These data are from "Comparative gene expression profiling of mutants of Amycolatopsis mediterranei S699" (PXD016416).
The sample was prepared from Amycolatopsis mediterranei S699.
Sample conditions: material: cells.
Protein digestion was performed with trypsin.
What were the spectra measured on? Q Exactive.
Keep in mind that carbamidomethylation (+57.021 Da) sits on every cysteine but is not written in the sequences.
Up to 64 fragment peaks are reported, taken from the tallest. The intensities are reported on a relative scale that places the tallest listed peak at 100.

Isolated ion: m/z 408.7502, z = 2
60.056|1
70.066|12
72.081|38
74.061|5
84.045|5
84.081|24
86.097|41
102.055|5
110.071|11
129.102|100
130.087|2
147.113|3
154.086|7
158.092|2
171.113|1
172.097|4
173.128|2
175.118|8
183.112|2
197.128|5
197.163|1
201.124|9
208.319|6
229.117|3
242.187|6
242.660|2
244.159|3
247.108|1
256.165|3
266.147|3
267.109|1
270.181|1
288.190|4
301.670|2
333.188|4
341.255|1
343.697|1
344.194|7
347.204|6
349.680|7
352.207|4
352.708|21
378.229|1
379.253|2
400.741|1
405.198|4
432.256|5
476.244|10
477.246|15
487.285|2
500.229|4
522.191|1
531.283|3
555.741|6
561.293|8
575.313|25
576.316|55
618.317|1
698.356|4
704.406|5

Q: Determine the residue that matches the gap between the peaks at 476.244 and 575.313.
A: gap=99.069; residue=valine (V); residue mass=99.068

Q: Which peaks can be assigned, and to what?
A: 72.081 = imm(V), 74.061 = imm(T), 84.045 = imm(E-H2O), 84.081 = imm(K-NH3), 86.097 = imm(L/I), 102.055 = imm(E), 158.092 = y1-NH3, 175.118 = y1, 242.187 = b2, 341.255 = b3, 343.697 = y6-NH3++, 347.204 = y3, 352.207 = y6++, 476.244 = y4, 575.313 = y5

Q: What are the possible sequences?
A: IKVEATR, 95%

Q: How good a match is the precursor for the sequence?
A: Expected m/z 408.7505; deviation -0.8 ppm.